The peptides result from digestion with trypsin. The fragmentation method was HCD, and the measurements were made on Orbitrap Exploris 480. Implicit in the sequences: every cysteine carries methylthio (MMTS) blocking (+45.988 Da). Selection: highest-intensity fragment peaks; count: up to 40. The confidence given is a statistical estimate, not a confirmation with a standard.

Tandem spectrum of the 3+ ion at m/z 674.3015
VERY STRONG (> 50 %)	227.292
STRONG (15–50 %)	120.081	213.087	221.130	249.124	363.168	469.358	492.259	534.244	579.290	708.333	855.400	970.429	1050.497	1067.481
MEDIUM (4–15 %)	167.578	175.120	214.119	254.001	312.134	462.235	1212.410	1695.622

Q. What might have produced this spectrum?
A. TFNVFESEPDFESPYGR
Probability correct: 0.99
Next best: none

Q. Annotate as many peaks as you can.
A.
120.08  imm. F
175.12  y_1
213.09  int(PD)
214.12  int(NV)
221.13  a_2
249.12  b_2
363.17  b_3
462.24  b_4
492.26  y_4
534.24  y_9^2
579.29  y_5
708.33  y_6
855.40  y_7
970.43  y_8
1067.48  y_9

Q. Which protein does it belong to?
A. Vicilin-like seed storage protein At4g36700 (At4g36700, F4JQG6), residues 264 to 280; number of other genes with the same peptide: 3.

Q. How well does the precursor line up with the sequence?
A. Since the calculated m/z is 674.3023, the error works out to -1.2 ppm.